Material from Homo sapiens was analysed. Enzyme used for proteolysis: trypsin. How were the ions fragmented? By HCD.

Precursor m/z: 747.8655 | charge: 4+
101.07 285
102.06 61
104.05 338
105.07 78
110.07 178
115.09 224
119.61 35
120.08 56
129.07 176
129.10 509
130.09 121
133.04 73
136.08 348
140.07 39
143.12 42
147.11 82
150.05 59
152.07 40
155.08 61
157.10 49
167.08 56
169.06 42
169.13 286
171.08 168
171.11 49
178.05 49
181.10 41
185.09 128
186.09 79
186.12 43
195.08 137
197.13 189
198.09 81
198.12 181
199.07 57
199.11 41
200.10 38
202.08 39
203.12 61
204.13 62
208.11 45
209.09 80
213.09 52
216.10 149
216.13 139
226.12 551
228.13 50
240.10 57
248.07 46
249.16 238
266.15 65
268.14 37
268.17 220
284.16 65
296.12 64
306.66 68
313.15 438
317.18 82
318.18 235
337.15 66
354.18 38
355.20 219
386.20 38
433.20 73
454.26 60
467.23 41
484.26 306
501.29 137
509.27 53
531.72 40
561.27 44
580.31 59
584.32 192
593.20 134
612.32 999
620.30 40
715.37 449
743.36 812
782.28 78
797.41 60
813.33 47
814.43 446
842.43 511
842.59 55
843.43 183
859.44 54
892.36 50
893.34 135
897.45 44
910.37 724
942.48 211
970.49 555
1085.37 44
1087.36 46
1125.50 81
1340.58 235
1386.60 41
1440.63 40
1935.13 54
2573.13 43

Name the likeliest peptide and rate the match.
  RQAQQMVQPQSPVAVSQSKPGC[+57.0215]YDNGK: 99%

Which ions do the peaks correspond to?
{"immonium Q": 101.07, "immonium M": 104.05, "y1-H2O": 129.10, "y1-NH3": 130.09, "immonium C(cam)": 133.04, "immonium Y": 136.08, "y1": 147.11, "y2-H2O": 186.12, "y2": 204.13, "internal SPV-H2O": 266.15, "b2-NH3": 268.14, "internal PVA": 268.17, "internal SPV": 284.16, "b5^2": 306.66, "internal PQS": 313.15, "y3": 318.18, "internal QPQ": 354.18, "internal SPVA": 355.20, "y4": 433.20, "internal PVAVS": 454.26, "b4": 484.26, "internal PQSPV": 509.27, "internal PQSPVA": 580.31, "a5": 584.32, "internal PGC[+57.0215]YD": 593.20, "b5": 612.32, "a6": 715.37, "b6": 743.36, "a7": 814.43, "b7": 842.43, "b16-H2O^2": 859.44, "y8-H2O": 892.36, "y8-NH3": 893.34, "y8": 910.37, "b8": 970.49, "y10": 1125.50}

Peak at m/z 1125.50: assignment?
The m/z 1125.50 peak is y10, meaning the last 10 residues (SKPGCYDNGK), charge 1+.

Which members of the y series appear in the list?
y1, y2, y3, y4, y8 and y10.

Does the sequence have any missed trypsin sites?
n = 1; after R1.